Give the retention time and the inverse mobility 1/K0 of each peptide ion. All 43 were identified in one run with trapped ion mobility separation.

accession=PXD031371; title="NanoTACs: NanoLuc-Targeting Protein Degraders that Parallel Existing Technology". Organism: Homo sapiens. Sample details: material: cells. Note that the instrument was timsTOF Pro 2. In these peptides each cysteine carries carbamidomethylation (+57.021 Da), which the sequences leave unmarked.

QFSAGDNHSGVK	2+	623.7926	12.9	0.897
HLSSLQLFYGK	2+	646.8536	69.6	0.935
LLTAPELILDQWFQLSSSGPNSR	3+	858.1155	118.0	0.947
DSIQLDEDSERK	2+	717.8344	40.0	0.953
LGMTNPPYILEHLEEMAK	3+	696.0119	103.5	0.952
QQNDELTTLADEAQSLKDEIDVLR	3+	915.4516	110.1	0.993
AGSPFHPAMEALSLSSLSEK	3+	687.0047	91.4	0.847
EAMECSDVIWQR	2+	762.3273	69.7	0.983
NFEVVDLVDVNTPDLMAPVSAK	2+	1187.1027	108.8	1.253
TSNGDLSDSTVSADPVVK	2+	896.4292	59.7	1.068
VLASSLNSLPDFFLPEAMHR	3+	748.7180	107.1	0.975
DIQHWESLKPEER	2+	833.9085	57.6	1.029
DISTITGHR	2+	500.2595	38.9	0.825
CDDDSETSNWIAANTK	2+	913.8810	64.1	1.060
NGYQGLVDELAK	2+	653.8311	79.7	0.931
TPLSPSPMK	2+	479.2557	42.5	0.787
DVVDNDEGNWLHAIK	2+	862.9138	82.0	1.102
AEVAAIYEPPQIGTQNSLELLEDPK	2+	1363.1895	101.4	1.362
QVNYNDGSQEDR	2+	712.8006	15.4	0.915
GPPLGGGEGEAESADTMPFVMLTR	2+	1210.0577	101.1	1.272
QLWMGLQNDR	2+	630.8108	72.2	0.915
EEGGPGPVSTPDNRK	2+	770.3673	33.6	0.958
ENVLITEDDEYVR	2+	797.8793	74.0	1.050
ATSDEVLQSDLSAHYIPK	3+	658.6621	75.8	0.919
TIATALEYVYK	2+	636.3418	85.9	0.932
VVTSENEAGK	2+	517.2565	11.6	0.811
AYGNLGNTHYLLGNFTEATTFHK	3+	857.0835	88.9	1.092
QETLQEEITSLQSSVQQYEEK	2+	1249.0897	103.6	1.260
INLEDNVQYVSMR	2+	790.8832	79.5	1.031
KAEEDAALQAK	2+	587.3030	12.9	0.883
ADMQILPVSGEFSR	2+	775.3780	88.6	1.008
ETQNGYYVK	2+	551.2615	58.3	0.863
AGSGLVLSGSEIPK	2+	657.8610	68.2	0.956
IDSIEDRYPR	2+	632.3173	44.9	0.936
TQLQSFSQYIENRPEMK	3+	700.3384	80.4	0.911
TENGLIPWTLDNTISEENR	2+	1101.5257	99.4	1.193
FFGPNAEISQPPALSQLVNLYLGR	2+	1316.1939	115.1	1.336
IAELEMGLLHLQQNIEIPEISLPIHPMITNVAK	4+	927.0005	112.4	1.082
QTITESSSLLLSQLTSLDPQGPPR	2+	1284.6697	107.9	1.320
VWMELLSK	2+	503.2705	84.5	0.809
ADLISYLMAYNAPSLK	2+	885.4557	109.5	1.088
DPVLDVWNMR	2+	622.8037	94.7	0.922
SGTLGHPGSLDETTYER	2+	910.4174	50.8	1.078